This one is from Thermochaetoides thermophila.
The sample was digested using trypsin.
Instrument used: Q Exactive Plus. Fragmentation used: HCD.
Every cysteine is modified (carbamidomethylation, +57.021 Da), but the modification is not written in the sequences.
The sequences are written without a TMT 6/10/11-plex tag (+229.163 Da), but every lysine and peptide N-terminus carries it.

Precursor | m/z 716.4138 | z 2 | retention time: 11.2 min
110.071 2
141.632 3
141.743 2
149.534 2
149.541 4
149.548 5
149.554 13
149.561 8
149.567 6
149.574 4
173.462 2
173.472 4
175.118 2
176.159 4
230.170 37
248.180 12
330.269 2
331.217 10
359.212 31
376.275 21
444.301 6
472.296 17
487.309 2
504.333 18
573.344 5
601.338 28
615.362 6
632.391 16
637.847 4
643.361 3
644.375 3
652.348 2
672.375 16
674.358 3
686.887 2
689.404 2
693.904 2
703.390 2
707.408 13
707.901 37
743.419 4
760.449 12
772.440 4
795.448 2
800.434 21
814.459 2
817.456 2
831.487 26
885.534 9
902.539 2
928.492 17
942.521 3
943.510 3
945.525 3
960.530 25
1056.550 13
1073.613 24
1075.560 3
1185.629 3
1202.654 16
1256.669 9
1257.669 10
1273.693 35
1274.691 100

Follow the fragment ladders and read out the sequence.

The precursor sits at m/z 716.4138 with charge 2+, so the neutral mass is 1430.813 Da.

With water plus a proton (19.018) as the starting point, the y ladder from the C-terminus reads:
y1 376.275: +357.257 = K(+229.16)
y2 504.333: +128.058 = Q
y3 632.391: +128.058 = Q
y4 760.449: +128.058 = Q
y5 831.487: +71.038 = A
y6 960.530: +129.043 = E
y7 1073.613: +113.083 = L/I
Difference between MH+ and the last y ion: 358.21 = E with the terminal +229.16

b ladder, read from the N-terminal end, beginning with a proton (1.007):
b1 359.212: +358.205 = E with the terminal +229.16
b2 472.296: +113.084 = L/I
b3 601.338: +129.042 = E
b4 672.375: +71.037 = A
b5 800.434: +128.059 = Q
b6 928.492: +128.058 = Q
b7 1056.550: +128.058 = Q
Gap between the last b ion and the whole peptide (MH+, less water): 357.26 = K(+229.16)

The matched peptide is EIEAQQQK, calculated mass 1430.813 Da. Telling L from I takes more than these masses.

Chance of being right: 0.99
Ions assigned: 376.275 = y1, 504.333 = y2, 632.391 = y3, 760.449 = y4, 831.487 = y5, 960.530 = y6, 1073.613 = y7, 359.212 = b1, 472.296 = b2, 601.338 = b3, 672.375 = b4, 800.434 = b5, 928.492 = b6, 1056.550 = b7, 487.309 = y2-NH3, 615.362 = y3-NH3, 743.419 = y4-NH3, 814.459 = y5-NH3, 942.521 = y6-H2O, 943.510 = y6-NH3, 331.217 = a1, 444.301 = a2, 573.344 = a3, 772.440 = a5, 707.408 = precursor-H2O++, 707.901 = precursor-NH3++, 230.170 = tag ion